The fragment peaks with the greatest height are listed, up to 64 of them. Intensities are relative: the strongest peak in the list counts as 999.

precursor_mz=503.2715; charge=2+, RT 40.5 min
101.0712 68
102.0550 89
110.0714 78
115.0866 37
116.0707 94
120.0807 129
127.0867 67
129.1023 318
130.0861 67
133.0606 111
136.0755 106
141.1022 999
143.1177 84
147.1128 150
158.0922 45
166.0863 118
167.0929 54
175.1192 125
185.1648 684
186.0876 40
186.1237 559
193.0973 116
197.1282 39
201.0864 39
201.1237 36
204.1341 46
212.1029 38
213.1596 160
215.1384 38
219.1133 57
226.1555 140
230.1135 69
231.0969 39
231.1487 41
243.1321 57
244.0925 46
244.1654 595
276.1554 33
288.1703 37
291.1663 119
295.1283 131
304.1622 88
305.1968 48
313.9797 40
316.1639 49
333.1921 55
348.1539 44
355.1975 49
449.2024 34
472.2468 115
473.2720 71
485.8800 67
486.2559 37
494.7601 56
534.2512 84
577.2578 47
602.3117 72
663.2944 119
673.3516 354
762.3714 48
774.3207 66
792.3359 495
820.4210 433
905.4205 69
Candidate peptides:
* [Carbamidomethyl]-KFAETQPK	80%
* K[Carbamidomethyl]FAETQPK	10%
Species: Homo sapiens; Measured neutral mass: 1004.528 Da
Peaks accounted for, assuming the first:
mz,ion
244.1654,y2
186.1237,b1
820.4210,y7
673.3516,y6
129.1023,y1-H2O
147.1128,y1
226.1555,y2-H2O
120.0807,immonium F
102.0550,immonium E
602.3117,y5
473.2720,y4
101.0712,immonium Q
130.0861,y1-NH3
494.7601,prec-NH3++
333.1921,b2
355.1975,y3-NH3
316.1639,b2-NH3
762.3714,b6
305.1968,a2
348.1539,internal-FAE
449.2024,internal-FAET

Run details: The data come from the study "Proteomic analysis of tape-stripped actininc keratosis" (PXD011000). Material from Homo sapiens was analysed. Sample details: material: skin stratum corneum (tape strip); clinical group: actinic keratosis lesion. Peptides were produced with trypsin as the protease. Spectra from Q Exactive, fragmentation method HCD.